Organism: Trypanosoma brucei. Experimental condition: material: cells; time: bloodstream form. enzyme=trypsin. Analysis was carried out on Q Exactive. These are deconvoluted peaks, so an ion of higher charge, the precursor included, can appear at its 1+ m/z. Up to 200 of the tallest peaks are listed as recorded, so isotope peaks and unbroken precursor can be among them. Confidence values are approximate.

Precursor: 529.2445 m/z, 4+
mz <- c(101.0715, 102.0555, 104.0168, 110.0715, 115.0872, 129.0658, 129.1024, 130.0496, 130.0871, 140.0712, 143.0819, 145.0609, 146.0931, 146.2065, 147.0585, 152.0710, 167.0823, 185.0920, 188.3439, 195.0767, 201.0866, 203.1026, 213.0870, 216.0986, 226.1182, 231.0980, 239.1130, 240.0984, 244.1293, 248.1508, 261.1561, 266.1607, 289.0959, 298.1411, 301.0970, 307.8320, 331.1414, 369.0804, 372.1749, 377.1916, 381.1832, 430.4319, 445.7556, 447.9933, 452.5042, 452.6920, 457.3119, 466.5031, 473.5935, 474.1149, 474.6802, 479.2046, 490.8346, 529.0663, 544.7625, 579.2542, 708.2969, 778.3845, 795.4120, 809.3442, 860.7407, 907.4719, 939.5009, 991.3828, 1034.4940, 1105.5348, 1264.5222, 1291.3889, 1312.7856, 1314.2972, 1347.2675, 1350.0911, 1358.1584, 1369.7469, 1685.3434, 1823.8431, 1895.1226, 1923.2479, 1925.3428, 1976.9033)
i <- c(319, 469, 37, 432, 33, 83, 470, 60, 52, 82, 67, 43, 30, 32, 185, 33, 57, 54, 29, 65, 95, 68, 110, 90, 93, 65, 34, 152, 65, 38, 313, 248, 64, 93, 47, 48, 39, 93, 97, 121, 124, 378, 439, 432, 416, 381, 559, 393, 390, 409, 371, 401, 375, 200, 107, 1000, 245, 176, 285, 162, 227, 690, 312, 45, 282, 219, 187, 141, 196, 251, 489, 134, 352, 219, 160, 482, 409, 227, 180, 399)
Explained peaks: 261.16 (y2) | 579.25 (y5) | 708.30 (y6) | 809.34 (y7) | 1976.90 (y18) | 266.16 (b2) | 778.38 (b7) | 1034.49 (b9) | 1105.53 (b10) | 129.10 (y1-H2O) | 130.09 (y1-NH3) | 244.13 (y2-NH3) | 248.15 (b2-H2O) | 381.18 (b7-NH3(2+)) | 544.76 (b10-NH3(2+)) | 298.14 (internal PAE) | 101.07 (Imm-Q) | 102.06 (Imm-E) | 110.07 (Imm-H)
Best hit: HKPAESQQQAAETEGSC(pam)NK
Certainty: 0.70
Precursor neutral mass: 2112.949 Da